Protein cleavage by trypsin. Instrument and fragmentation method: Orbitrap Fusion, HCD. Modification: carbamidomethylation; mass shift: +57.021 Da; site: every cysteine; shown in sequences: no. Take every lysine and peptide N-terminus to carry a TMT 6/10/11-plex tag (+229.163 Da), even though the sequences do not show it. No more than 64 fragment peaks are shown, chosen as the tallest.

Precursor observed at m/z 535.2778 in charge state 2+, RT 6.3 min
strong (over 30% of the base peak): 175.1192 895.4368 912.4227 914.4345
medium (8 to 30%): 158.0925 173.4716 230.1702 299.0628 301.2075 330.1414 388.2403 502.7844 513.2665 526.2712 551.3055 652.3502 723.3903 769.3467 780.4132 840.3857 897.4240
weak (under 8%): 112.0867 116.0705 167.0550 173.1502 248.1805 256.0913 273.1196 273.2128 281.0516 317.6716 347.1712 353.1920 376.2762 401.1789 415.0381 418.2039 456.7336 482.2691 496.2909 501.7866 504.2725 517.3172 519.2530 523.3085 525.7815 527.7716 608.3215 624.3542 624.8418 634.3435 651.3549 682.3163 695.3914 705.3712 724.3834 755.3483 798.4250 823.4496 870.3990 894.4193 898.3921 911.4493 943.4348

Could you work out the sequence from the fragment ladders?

Precursor record: m/z 535.2778 | charge 2+ | neutral mass 1068.541 Da.

y series read C-terminus first; origin at water plus a proton (19.018):
y1 175.1192: +156.1014 = R
y3 347.1712: +172.0520 = possibly D + G (order not shown)
y4 418.2039: +71.0327 = A
y5 519.2530: +101.0491 = T
y6 682.3163: +163.0633 = Y
y7 769.3467: +87.0304 = S
The last y ion falls 300.20 short of MH+, which corresponds to A with the terminal +229.16

Start at 1.007 (a proton) and follow the b series from the N-terminus:
b1 301.2075: +300.2002 = A with the terminal +229.16
b2 388.2403: +87.0328 = S
b3 551.3055: +163.0652 = Y
b4 652.3502: +101.0447 = T
b5 723.3903: +71.0401 = A
b6 780.4132: +57.0229 = G
b7 895.4368: +115.0236 = D
What is left from the last b ion to MH+ less water: 156.10 = R

The matched peptide is ASYTAGDR, calculated mass 1068.540 Da.

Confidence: 99%
Assignments: 112.0867 [immonium R-NH3] | 158.0925 [y1-NH3] | 175.1192 [y1] | 230.1702 [whole tag] | 273.1196 [y2-NH3] | 273.2128 [a1] | 301.2075 [b1] | 330.1414 [y3-NH3] | 347.1712 [y3] | 388.2403 [b2] | 401.1789 [y4-NH3] | 418.2039 [y4] | 519.2530 [y5] | 523.3085 [a3] | 526.2712 [parent-H2O²⁺] | 551.3055 [b3] | 624.3542 [a4] | 634.3435 [b4-H2O] | 652.3502 [b4] | 682.3163 [y6] | 695.3914 [a5] | 705.3712 [b5-H2O] | 723.3903 [b5] | 769.3467 [y7] | 780.4132 [b6] | 895.4368 [b7]